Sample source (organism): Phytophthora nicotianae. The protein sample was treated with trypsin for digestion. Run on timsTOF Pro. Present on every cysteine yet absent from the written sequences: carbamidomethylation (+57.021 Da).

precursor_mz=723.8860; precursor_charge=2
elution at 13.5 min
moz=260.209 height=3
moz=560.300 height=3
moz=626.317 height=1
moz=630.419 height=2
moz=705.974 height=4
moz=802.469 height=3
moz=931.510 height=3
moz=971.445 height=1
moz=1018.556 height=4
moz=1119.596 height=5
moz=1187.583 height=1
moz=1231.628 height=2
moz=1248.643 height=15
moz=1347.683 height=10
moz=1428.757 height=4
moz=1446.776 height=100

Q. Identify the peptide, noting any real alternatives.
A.
  VVETSEGDKLEIK	99%

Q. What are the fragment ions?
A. y5 (630.419) | y7 (802.469) | y8 (931.510) | y9 (1018.556) | y10 (1119.596) | y10^2 (560.300) | y11 (1248.643) | y12 (1347.683) | b11 (1187.583) | y11-NH3 (1231.628) | prec (1446.776)

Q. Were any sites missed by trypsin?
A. Yes: after K9 (1 in all).

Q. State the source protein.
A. EF-hand domain-containing protein (AM587_10015771, A0A0W8DWC5), residues 463 to 475; number of other genes with the same peptide: 2.

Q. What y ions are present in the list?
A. y5, y7, y8, y9, y10, y11 and y12.

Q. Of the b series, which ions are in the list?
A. b11.